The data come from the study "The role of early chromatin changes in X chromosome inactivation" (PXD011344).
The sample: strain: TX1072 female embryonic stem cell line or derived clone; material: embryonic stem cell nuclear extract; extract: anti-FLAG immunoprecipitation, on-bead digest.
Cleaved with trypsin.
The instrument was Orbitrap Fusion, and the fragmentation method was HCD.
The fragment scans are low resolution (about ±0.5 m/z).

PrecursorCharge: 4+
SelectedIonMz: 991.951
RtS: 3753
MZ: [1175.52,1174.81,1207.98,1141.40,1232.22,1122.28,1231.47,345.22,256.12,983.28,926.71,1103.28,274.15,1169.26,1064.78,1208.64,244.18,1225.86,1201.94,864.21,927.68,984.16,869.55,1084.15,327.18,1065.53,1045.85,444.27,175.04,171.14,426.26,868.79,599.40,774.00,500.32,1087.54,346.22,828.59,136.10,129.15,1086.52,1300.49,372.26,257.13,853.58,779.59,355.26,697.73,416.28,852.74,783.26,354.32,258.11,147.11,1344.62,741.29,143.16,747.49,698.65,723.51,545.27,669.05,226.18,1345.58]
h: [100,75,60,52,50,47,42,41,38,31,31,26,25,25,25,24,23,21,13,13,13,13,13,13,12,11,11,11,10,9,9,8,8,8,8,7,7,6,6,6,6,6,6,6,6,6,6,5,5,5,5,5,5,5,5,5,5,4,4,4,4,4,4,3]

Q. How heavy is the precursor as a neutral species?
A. Subtract 1.00728 from the m/z and multiply the result by 4: 3963.775 Da.

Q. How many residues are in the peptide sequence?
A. Its length is 36 residues.

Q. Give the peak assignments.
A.
- y31+++, 1174.81
- y32+++, 1207.98
- y19++, 1122.28
- y33+++, 1231.47
- b4, 345.22
- b3-H2O, 256.12
- y16++, 926.71
- y29+++, 1103.28
- b3, 274.15
- y18++, 1064.78
- y2, 244.18
- y28+++, 1084.15
- b4-H2O, 327.18
- b5, 444.27
- b2, 175.04
- b5-H2O, 426.26
- y15++, 868.79
- y5, 599.40
- y13++, 774.00
- y4, 500.32
- y7, 828.59
- Imm-Y, 136.10
- y1-H2O, 129.15
- y9, 1086.52
- y3, 372.26
- y3-NH3, 355.26
- a5, 416.28
- y3-H2O, 354.32
- y11, 1344.62
- b15++, 741.29
- y12++, 723.51
- b6, 545.27
- y2-H2O, 226.18
- y11 iso1, 1345.58

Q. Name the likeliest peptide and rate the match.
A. SSVAVTNGGVEHDLDQIDYIDSCTTEEEENDVKQPK
Conf.: secure, 99%